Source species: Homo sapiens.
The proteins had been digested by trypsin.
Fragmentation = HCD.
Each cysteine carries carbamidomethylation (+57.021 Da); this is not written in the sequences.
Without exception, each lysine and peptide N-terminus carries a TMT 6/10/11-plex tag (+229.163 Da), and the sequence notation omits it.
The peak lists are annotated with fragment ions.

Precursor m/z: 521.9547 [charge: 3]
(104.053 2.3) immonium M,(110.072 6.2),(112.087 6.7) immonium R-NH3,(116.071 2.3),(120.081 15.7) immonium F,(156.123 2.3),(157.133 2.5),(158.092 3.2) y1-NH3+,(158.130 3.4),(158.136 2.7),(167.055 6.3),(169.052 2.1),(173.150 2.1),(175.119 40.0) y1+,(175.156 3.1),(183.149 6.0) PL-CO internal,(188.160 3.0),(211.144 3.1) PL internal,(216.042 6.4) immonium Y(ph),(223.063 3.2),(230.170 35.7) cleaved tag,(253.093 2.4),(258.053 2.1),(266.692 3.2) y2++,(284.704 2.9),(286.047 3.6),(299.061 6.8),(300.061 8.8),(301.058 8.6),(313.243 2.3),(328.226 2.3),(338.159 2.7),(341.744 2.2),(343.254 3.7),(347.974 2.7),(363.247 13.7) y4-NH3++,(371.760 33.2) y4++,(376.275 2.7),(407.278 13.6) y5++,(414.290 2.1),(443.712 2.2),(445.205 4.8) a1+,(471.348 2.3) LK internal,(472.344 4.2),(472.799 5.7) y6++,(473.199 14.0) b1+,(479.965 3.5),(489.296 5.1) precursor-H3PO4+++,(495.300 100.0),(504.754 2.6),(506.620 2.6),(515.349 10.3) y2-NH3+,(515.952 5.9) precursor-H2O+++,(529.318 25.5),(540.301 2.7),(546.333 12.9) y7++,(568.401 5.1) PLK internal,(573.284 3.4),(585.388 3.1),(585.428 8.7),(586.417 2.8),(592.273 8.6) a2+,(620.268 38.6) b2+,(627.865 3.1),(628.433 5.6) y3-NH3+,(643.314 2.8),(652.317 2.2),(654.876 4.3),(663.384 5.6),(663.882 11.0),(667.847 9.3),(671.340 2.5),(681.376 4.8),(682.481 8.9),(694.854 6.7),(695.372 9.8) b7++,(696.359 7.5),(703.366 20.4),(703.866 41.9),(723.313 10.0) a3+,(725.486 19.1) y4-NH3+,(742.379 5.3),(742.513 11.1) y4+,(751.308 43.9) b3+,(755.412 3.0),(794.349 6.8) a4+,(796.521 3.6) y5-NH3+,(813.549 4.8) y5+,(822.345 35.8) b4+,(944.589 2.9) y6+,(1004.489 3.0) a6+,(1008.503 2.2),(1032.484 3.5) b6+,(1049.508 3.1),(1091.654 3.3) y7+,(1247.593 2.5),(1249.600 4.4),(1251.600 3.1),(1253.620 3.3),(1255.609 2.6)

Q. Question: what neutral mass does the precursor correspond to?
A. The expression (m/z − 1.00728) × 3 evaluates to 1562.842 Da.

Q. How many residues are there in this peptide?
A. Residue count: 8.

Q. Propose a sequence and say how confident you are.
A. Y[Phospho]FMAPLKR [very high, 99%]

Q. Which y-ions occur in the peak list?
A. y1, y2, y4, y5, y6 and y7.

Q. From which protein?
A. Guanine nucleotide exchange factor VAV3 (VAV3, Q9UKW4), residues 217 to 224.

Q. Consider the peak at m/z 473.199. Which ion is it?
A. m/z 473.199 is identified as b1+, representing the first residue (Y), charge 1+.